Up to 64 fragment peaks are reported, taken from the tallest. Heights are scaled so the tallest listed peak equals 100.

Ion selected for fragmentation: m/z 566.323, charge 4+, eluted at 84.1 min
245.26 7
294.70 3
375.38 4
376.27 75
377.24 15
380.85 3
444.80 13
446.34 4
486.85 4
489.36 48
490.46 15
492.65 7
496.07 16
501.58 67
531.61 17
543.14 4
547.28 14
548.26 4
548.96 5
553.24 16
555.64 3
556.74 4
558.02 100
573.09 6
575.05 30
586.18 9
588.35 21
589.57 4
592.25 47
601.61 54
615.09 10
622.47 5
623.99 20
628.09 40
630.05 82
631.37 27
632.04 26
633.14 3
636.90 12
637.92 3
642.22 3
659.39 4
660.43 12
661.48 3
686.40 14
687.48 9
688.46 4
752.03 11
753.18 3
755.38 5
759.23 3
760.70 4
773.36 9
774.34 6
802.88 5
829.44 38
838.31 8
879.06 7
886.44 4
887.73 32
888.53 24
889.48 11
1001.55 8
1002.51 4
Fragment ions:
  376.27 y1
  489.36 y2
  245.26 y2++
  588.35 y3
  294.70 y3++
  659.39 y4
  496.07 y7++
  531.61 y8++
  575.05 y9++
  631.37 y10++
  547.28 b3
  759.23 b5
  444.80 b6++
  1001.55 b7
  558.02 b8++
  601.61 b9++
  636.90 b10++
  686.40 b11++
  752.03 b12++
  838.31 b14++
  887.73 b15++
  628.09 b10-H2O++
  377.24 y1 iso1
  490.46 y2 iso1
  548.26 b3 iso1
  1002.51 b7 iso1
Shortlist:
- [+229.1629]-DTTPDELLSAVMTAVLK[+229.1629] (very strong, 99%)
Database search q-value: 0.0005
From protein: 3-ketoacyl-CoA thiolase, peroxisomal (ACAA1, P09110)
Position in protein: 58-74
Taxon: Homo sapiens
Observed mass: 2261.263 Da
Residues whose order the peaks leave open: D1-T3, P4-D5

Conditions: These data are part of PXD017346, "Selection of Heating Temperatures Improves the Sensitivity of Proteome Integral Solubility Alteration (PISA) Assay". The sample under study is from Homo sapiens. Conditions of this sample: material: cell line lysate. Enzyme: trypsin. MS2 spectra: CID, acquired on Orbitrap Fusion. Fragment m/z values are accurate only to about 0.5.